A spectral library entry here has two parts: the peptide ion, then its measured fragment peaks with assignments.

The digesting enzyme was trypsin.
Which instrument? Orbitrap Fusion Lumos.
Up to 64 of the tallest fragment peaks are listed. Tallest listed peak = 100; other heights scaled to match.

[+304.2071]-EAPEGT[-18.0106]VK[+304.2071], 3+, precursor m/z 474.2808
{212.14, 16}
{226.82, 15}
{227.10, 6} = int(PE)
{230.17, 2}
{232.18, 1}
{233.18, 5}
{240.13, 2} = int(GT[-18.0106]V)
{284.12, 2} = int(PEG)
{288.71, 5}
{301.68, 3}
{305.21, 11} = cleaved tag
{323.17, 4}
{323.23, 3}
{333.19, 1}
{345.73, 8} = y4^2
{349.15, 1}
{388.29, 7}
{406.26, 6} = a1
{434.26, 52} = b1
{451.32, 60} = y1
{461.31, 5}
{462.76, 7}
{471.76, 14}
{476.28, 4}
{477.30, 11} = a2
{504.29, 3}
{505.29, 100} = b2
{508.34, 2}
{530.31, 1}
{550.39, 7} = y2
{561.38, 1}
{575.35, 2}
{602.35, 2} = b3
{629.90, 3}
{630.40, 4}
{633.42, 2} = y3
{690.45, 19} = y4
{703.39, 7} = a4
{731.39, 15} = b4
{745.31, 1}
{770.39, 1} = b5-H2O
{788.41, 5} = b5
{801.48, 6} = y5-H2O
{819.49, 7} = y5
{829.48, 2}
{851.43, 1}
{853.44, 1} = b6-H2O
{871.45, 3} = b6
{916.54, 3} = y6
{1054.53, 1}
{1097.65, 5}
{1107.68, 1}
{1109.69, 2}
Probability: 0.90

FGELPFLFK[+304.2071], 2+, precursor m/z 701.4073
{120.08, 11} = immonium F
{187.07, 6} = int(GE)
{205.10, 20} = b2
{217.13, 20} = int(PF-CO)
{225.04, 6}
{226.81, 34}
{226.83, 100}
{240.10, 4}
{245.13, 25} = int(PF)
{272.31, 4}
{280.08, 4}
{300.06, 5}
{300.16, 5} = int(GEL)
{305.22, 5} = cleaved tag
{334.14, 47} = b3
{355.07, 7}
{358.21, 15} = int(LPF)
{418.30, 10}
{447.22, 7} = b4
{450.72, 6}
{451.32, 50} = y1
{475.32, 15}
{477.02, 6}
{478.30, 5} = y5^2
{560.41, 9}
{588.40, 34}
{598.39, 59} = y2
{617.40, 8}
{711.47, 45} = y3
{745.40, 8}
{858.54, 14} = y4
{955.59, 38} = y5
{969.06, 6}
Probability: 0.99